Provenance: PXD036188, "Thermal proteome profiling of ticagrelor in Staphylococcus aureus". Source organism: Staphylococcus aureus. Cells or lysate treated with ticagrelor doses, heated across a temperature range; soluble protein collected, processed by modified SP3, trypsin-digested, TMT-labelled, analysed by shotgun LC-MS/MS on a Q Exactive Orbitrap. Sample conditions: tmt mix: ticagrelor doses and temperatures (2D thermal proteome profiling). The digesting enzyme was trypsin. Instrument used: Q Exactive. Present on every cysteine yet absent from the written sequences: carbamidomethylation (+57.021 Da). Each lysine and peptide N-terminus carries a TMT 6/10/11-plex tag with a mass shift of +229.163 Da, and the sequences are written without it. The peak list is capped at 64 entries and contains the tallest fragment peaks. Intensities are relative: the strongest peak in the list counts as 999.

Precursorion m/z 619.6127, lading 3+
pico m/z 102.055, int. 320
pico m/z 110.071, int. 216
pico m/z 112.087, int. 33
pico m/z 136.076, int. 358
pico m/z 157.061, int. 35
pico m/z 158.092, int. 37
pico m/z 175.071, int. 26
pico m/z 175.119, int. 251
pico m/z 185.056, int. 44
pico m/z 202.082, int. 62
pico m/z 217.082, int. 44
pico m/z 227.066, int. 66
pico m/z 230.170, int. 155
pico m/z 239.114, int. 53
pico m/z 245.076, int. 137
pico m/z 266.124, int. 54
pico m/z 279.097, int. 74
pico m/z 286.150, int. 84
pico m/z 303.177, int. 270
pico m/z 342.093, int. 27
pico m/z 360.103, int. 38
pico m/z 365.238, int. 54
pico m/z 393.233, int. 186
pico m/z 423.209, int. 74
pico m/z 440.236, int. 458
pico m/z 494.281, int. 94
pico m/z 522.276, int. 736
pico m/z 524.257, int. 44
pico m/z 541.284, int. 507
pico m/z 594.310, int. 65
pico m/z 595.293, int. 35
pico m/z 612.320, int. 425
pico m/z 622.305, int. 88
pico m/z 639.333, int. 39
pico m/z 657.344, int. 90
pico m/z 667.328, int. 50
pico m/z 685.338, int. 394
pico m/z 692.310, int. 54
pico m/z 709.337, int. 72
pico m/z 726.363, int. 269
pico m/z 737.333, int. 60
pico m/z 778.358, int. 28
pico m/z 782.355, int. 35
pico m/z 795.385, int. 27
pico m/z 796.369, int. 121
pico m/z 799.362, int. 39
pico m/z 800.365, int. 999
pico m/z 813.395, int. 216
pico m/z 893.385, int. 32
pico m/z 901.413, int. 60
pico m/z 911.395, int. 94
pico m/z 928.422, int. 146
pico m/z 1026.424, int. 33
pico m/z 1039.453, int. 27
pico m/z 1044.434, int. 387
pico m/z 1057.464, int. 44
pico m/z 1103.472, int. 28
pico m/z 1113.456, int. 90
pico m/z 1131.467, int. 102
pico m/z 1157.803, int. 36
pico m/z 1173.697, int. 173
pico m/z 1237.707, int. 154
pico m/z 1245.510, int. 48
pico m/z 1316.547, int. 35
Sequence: YEYDEDSNATHQR (very strong, 99%)
Precursor mass error: -0.7 ppm
Bonds covered: 12 of 12
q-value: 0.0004
Order not fixed by the main ion series: none
Peak annotations: 175.119 y1, 303.177 y2, 440.236 y3, 541.284 y4, 612.320 y5, 726.363 y6, 813.395 y7, 928.422 y8, 1057.464 y9, 393.233 b1, 522.276 b2, 685.338 b3, 800.365 b4, 1044.434 b6, 1131.467 b7, 1245.510 b8, 1316.547 b9, 158.092 y1-NH3, 286.150 y2-NH3, 423.209 y3-NH3, 524.257 y4-NH3, 594.310 y5-H2O, 595.293 y5-NH3, 709.337 y6-NH3, 795.385 y7-H2O, 796.369 y7-NH3, 1039.453 y9-H2O, 667.328 b3-H2O, 782.355 b4-H2O, 911.395 b5-H2O, 1026.424 b6-H2O, 1113.456 b7-H2O, 365.238 a1, 494.281 a2, 657.344 a3, 1103.472 a7, 202.082 int(SN), 217.082 int(DE-CO), 227.066 int(DE-H2O), 239.114 int(TH), 245.076 int(DE), 266.124 int(HQ), 279.097 int(YD), 342.093 int(DED-H2O), 360.103 int(DED), 102.055 immonium E, 110.071 immonium H, 112.087 immonium R-NH3, 136.076 immonium Y, 230.170 intact tag